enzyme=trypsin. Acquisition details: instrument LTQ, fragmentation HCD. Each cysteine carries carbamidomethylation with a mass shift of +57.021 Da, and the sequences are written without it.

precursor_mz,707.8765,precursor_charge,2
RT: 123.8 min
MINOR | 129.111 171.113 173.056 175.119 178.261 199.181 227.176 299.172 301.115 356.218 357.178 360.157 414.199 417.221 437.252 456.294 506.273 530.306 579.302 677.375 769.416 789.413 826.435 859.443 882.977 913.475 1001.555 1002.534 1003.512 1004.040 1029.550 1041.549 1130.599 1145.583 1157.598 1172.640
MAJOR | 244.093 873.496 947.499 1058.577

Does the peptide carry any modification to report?
The answer is no.

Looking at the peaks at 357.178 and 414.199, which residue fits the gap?
The gap comes to 57.021. The residue that fits is glycine (G), residue mass 57.021.

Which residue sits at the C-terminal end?
R = arginine.

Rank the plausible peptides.
DGALGQPVFINAGR (99%)

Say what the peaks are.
{"internal LG": 171.113, "b2": 173.056, "y1": 175.119, "b3": 244.093, "internal LGQ": 299.172, "b4": 357.178, "b5": 414.199, "y4": 417.221, "y8++": 437.252, "y5": 530.306, "y6": 677.375, "y8": 873.496, "y9": 1001.555, "y10-NH3": 1041.549, "y10": 1058.577}

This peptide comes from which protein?
Probable hydroxyacid dehydrogenase protein (RHE_CH00179, Q2KDT2), residues 221 to 234.

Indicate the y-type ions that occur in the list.
y1, y4, y5, y6, y8, y9 and y10.

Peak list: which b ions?
b2, b3, b4 and b5.

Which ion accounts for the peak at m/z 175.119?
The signal at m/z 175.119 corresponds to y1, namely the last residue (R), charge 1+.